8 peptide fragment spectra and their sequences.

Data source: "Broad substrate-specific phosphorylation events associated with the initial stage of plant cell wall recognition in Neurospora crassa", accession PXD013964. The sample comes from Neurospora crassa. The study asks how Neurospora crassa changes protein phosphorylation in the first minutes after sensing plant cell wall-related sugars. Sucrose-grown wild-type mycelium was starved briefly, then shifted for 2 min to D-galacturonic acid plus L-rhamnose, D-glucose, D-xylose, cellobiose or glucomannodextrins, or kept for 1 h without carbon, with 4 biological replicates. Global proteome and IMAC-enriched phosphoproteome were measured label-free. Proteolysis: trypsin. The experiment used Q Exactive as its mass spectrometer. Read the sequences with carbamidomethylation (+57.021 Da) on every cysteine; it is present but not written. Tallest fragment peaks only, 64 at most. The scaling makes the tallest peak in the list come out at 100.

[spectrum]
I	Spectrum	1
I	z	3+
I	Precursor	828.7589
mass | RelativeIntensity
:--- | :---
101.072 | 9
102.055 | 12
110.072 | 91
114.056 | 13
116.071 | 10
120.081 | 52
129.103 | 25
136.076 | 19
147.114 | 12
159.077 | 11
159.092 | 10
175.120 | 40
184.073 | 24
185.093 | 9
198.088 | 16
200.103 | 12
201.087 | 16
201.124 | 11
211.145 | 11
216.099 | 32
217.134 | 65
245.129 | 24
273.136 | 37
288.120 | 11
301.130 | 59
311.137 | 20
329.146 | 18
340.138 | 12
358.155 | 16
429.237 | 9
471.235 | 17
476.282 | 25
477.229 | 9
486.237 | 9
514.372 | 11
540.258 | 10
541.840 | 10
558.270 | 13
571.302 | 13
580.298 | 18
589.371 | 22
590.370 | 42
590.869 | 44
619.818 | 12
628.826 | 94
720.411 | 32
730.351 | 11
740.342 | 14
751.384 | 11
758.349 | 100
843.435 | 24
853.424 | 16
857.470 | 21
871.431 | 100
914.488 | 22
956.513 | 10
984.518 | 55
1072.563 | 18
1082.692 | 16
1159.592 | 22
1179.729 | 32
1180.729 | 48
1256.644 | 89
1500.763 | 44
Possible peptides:
- HYGLSAELIPFPSGTGHMITSLR | 99%
PTMs: none; Molecular formula: C112H174N30O32S; Calculated mass: 2483.2631 Da; Intensity explained: 78%; Observed mass: 2483.255 Da
Fragment assignments: [(102.055, "Imm-E"), (110.072, "Imm-H"), (120.081, "Imm-F"), (136.076, "Imm-Y"), (159.077, "int SA"), (175.120, "y1"), (185.093, "int PS"), (198.088, "int GTG-H2O"), (201.087, "int AE"), (201.124, "int LS"), (211.145, "int IP"), (216.099, "int GTG"), (217.134, "int PF-CO"), (245.129, "int PF"), (273.136, "a2"), (288.120, "int SAE"), (301.130, "b2"), (340.138, "b3-H2O"), (358.155, "b3"), (429.237, "y7^2"), (471.235, "b4"), (476.282, "y4"), (486.237, "int PFPSG"), (540.258, "b5-H2O"), (558.270, "b5"), (571.302, "y11-H2O^2"), (580.298, "y11^2"), (589.371, "y5"), (619.818, "y12-H2O^2"), (628.826, "y12^2"), (720.411, "y6"), (730.351, "a7"), (740.342, "b7-H2O"), (758.349, "b7"), (843.435, "a8"), (853.424, "b8-H2O"), (857.470, "y7"), (871.431, "b8"), (914.488, "y8"), (984.518, "b9"), (1072.563, "y10"), (1159.592, "y11"), (1256.644, "y12"), (1500.763, "y14")]

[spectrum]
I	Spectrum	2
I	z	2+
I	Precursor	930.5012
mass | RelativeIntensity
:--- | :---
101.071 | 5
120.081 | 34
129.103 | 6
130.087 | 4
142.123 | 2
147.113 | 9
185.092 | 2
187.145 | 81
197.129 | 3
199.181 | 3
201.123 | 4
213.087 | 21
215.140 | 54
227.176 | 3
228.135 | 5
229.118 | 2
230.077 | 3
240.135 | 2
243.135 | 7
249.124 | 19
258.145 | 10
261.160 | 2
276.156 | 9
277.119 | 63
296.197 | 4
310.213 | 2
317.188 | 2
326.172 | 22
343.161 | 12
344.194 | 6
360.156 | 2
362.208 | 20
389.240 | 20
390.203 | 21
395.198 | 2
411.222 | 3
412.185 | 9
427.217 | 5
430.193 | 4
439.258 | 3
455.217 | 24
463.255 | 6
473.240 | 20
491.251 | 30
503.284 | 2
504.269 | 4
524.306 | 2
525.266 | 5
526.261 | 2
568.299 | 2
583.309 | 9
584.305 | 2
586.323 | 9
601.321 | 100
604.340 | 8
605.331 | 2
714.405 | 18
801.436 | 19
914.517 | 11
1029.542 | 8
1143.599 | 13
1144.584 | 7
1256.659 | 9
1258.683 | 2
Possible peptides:
- TIFEILNDLSLPDLEK | 99%
PTMs: none; Molecular formula: C85H138N18O28; Calculated mass: 1858.9928 Da; Intensity explained: 91%; Observed mass: 1858.988 Da
Fragment assignments: [(120.081, "Imm-F"), (129.103, "y1-H2O"), (130.087, "y1-NH3"), (147.113, "y1"), (185.092, "int PD-CO"), (187.145, "a2"), (197.129, "b2-H2O"), (199.181, "int IL-CO"), (201.123, "int LS"), (213.087, "int PD"), (215.140, "b2"), (227.176, "int IL"), (228.135, "int LN"), (229.118, "int DL"), (230.077, "int ND"), (243.135, "int EI"), (249.124, "int FE-CO"), (258.145, "y2-H2O"), (261.160, "int IF"), (276.156, "y2"), (277.119, "int FE"), (326.172, "int LPD"), (343.161, "int LND"), (344.194, "b3-H2O"), (362.208, "b3"), (389.240, "y3"), (390.203, "int IFE"), (430.193, "int NDLS"), (439.258, "int LPDL"), (455.217, "int PDLE"), (463.255, "a4"), (473.240, "b4-H2O"), (491.251, "b4"), (503.284, "int IFEI"), (504.269, "y4"), (583.309, "y5-H2O"), (586.323, "b5-H2O"), (601.321, "y5"), (604.340, "b5"), (714.405, "y6"), (801.436, "y7"), (914.517, "y8"), (1029.542, "y9"), (1143.599, "y10")]

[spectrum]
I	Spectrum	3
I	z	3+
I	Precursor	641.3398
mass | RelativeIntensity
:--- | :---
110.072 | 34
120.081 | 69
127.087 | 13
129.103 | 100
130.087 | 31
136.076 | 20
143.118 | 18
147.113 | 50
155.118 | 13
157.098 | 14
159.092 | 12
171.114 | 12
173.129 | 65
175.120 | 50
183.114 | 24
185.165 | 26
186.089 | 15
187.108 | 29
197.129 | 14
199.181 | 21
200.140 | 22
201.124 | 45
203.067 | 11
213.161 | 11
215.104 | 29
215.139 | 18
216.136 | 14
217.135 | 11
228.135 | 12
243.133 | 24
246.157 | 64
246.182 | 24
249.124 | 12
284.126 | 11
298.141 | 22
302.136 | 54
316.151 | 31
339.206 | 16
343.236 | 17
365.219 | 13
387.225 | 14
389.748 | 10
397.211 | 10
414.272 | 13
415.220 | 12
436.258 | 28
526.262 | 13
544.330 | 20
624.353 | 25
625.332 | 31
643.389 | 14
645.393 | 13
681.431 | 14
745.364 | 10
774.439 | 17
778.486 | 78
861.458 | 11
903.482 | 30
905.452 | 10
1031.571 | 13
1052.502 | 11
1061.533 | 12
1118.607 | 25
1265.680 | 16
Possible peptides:
- ISDVIEFSKEETANLVK | 99%
PTMs: none; Molecular formula: C85H140N20O30; Calculated mass: 1921.0044 Da; Intensity explained: 45%; Observed mass: 1920.998 Da
Fragment assignments: [(120.081, "Imm-F"), (129.103, "y1-H2O"), (130.087, "y1-NH3"), (147.113, "y1"), (173.129, "a2"), (183.114, "b2-H2O"), (201.124, "b2"), (246.182, "y2"), (284.126, "int SDV-H2O"), (298.141, "b3-H2O"), (302.136, "int SDV"), (316.151, "b3"), (387.225, "a4"), (397.211, "b4-H2O"), (415.220, "b4"), (645.393, "y6"), (774.439, "y7"), (861.458, "y15^2"), (903.482, "y8"), (1031.571, "y9"), (1118.607, "y10"), (1265.680, "y11")]

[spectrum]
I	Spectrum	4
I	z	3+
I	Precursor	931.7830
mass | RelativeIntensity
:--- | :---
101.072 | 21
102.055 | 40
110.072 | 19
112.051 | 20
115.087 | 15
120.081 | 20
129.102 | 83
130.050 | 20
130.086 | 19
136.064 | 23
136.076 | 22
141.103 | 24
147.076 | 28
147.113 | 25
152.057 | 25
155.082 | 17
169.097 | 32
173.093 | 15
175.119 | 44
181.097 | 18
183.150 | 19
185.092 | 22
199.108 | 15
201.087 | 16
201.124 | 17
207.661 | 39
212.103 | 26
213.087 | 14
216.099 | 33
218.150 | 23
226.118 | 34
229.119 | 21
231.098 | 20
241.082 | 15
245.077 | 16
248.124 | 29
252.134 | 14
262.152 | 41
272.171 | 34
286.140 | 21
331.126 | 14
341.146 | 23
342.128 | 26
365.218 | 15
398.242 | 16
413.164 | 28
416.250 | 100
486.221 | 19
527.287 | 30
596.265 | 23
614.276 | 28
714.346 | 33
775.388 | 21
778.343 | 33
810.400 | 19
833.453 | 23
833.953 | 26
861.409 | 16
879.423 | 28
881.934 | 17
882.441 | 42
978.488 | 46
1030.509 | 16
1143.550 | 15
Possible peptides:
- (ac)-AEDKQPPAVVEGATGGDVEEEVQPTAK | 90%
PTMs: acetylation on the N-terminus; Molecular formula: C118H189N31O47; Calculated mass: 2792.3352 Da; Intensity explained: 42%; Observed mass: 2792.327 Da
Fragment assignments: [(101.072, "Imm-Q"), (102.055, "Imm-E"), (129.102, "y1-H2O"), (130.086, "y1-NH3"), (147.113, "y1"), (201.124, "y2-NH3"), (216.099, "int TGG"), (218.150, "y2"), (286.140, "int VEG"), (331.126, "int TGGD"), (365.218, "int PPAV"), (398.242, "y4-H2O"), (416.250, "y4"), (486.221, "b4"), (527.287, "y5-NH3"), (596.265, "b5-H2O"), (614.276, "b5"), (775.388, "b16^2"), (861.409, "b8-H2O"), (879.423, "b8"), (882.441, "b18^2"), (978.488, "b9"), (1030.509, "y9")]

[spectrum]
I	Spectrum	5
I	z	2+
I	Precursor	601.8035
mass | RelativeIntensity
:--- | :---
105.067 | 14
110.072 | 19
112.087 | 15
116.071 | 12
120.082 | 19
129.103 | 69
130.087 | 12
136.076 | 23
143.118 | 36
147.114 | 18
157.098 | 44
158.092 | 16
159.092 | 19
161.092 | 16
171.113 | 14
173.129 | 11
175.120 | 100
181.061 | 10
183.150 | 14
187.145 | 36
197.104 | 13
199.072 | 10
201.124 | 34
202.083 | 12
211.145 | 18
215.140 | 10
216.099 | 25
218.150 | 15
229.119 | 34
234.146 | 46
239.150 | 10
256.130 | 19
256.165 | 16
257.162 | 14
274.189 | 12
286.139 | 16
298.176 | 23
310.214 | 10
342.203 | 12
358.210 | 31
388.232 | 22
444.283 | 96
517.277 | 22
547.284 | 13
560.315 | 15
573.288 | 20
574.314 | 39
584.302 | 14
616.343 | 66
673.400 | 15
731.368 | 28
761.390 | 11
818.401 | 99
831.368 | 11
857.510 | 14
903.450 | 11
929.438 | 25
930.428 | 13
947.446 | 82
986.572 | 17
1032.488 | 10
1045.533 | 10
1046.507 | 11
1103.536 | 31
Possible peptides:
- VGVESDVENVR | 99%
PTMs: none; Molecular formula: C49H83N15O20; Calculated mass: 1201.5939 Da; Intensity explained: 48%; Observed mass: 1201.592 Da
Fragment assignments: [(112.087, "Imm-R-NH3"), (129.103, "a2"), (157.098, "b2"), (158.092, "y1-NH3"), (175.120, "y1"), (201.124, "int VE-CO"), (229.119, "int VE"), (256.165, "b3"), (257.162, "y2-NH3"), (274.189, "y2"), (286.139, "int GVE"), (388.232, "y3"), (517.277, "y4"), (616.343, "y5"), (731.368, "y6"), (818.401, "y7"), (929.438, "b9"), (930.428, "y8-NH3"), (947.446, "y8"), (1046.507, "y9"), (1103.536, "y10")]

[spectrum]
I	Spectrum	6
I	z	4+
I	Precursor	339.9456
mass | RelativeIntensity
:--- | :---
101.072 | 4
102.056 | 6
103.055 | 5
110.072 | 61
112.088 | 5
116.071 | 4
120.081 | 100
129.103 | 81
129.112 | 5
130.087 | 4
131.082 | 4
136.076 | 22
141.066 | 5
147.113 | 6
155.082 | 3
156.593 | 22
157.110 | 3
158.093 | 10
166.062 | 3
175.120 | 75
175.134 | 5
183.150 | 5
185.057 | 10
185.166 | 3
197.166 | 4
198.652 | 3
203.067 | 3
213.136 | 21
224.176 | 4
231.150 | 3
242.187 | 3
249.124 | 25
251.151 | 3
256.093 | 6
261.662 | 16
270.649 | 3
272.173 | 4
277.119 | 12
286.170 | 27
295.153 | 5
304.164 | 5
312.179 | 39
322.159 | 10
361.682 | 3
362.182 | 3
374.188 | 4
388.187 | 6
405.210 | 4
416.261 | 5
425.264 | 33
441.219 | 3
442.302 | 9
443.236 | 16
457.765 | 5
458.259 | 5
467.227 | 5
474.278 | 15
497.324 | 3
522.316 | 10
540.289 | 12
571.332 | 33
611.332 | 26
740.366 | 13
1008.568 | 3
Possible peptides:
- KLSIADSAPGNRK | 90%
PTMs: none; Molecular formula: C57H101N19O19; Calculated mass: 1355.7521 Da; Intensity explained: 22%; Observed mass: 1355.753 Da
Fragment assignments: [(112.088, "Imm-R-NH3"), (129.103, "y1-H2O"), (129.112, "Imm-R"), (130.087, "y1-NH3"), (147.113, "y1"), (224.176, "b2-H2O"), (242.187, "b2"), (286.170, "y5^2"), (442.302, "b4"), (474.278, "y4"), (571.332, "y5")]

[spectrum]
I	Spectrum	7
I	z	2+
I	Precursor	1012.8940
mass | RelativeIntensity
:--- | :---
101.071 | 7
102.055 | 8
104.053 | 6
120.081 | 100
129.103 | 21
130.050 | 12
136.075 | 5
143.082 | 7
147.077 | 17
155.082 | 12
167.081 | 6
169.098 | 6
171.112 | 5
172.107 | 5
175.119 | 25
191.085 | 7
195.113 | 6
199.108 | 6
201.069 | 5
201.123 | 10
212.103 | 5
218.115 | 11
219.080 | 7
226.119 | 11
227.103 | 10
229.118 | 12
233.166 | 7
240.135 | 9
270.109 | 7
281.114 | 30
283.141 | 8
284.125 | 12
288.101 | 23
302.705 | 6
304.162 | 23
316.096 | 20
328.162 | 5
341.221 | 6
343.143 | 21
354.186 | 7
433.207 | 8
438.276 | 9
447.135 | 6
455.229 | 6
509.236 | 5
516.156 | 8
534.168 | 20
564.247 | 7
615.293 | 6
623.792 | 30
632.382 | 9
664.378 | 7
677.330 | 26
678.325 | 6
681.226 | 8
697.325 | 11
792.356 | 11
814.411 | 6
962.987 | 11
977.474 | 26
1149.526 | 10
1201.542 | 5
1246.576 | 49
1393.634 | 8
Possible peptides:
- SMS(ph)MDFPGDGKDLMEER | 85%
- S(ph)MSMDFPGDGKDLMEER | 15%
PTMs: phosphorylation on S3; Molecular formula: C79H126N21O33PS3; Calculated mass: 2023.7727 Da; Intensity explained: 56%; Observed mass: 2023.773 Da
Fragment assignments for the leading candidate: [(102.055, "Imm-E"), (104.053, "Imm-M"), (120.081, "Imm-F"), (155.082, "int PG"), (175.119, "y1"), (191.085, "a2"), (201.069, "b2-H2O"), (201.123, "int DL-CO"), (219.080, "b2"), (229.118, "int DL"), (270.109, "int PGD"), (288.101, "b3-H3PO4"), (304.162, "y2"), (433.207, "y3"), (455.229, "int PGDGK"), (534.168, "b5-H3PO4"), (564.247, "y4"), (623.792, "y11^2"), (677.330, "y5"), (697.325, "y12^2"), (792.356, "y6"), (977.474, "y8"), (1149.526, "y10"), (1246.576, "y11"), (1393.634, "y12")]

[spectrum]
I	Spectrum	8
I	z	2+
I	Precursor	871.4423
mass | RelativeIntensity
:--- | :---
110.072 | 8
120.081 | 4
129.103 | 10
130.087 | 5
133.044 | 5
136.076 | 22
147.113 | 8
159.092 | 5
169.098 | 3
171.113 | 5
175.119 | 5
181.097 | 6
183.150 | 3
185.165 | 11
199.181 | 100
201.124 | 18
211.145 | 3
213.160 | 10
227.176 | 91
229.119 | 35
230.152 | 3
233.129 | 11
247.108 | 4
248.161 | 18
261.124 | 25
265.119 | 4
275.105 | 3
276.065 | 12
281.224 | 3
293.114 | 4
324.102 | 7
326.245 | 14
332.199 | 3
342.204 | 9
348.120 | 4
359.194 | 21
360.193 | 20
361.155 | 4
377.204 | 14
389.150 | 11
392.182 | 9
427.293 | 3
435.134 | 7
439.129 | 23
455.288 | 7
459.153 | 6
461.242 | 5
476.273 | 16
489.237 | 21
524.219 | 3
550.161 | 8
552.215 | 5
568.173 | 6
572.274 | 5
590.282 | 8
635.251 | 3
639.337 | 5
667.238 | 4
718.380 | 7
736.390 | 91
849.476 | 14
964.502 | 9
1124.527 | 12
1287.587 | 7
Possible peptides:
- IIVEYCDIPYVETK | 99%
PTMs: only the fixed ones; Molecular formula: C80H124N16O25S; Calculated mass: 1740.8644 Da; Intensity explained: 89%; Observed mass: 1740.870 Da
Fragment assignments: [(129.103, "y1-H2O"), (130.087, "y1-NH3"), (133.044, "Imm-C(cam)"), (136.076, "Imm-Y"), (147.113, "y1"), (183.150, "int IP-CO"), (185.165, "int IV-CO"), (199.181, "a2"), (201.124, "int VE-CO"), (211.145, "int IP"), (213.160, "int IV"), (227.176, "b2"), (229.119, "int VE"), (230.152, "y2-H2O"), (233.129, "int PY-CO"), (248.161, "y2"), (261.124, "int PY"), (265.119, "int EY-CO"), (275.105, "int EY-H2O"), (276.065, "int CD"), (293.114, "int EY"), (324.102, "int YC"), (326.245, "b3"), (342.204, "int IVE"), (359.194, "y3-H2O"), (360.193, "int PYV"), (377.204, "y3"), (389.150, "int CDI"), (392.182, "int VEY"), (427.293, "a4"), (439.129, "int YCD"), (455.288, "b4"), (476.273, "y4"), (489.237, "int DIPY"), (552.215, "int VEYC"), (568.173, "int EYCD"), (590.282, "int PYVET"), (639.337, "y5"), (718.380, "y6-H2O"), (736.390, "y6"), (849.476, "y7"), (964.502, "y8"), (1124.527, "y9"), (1287.587, "y10")]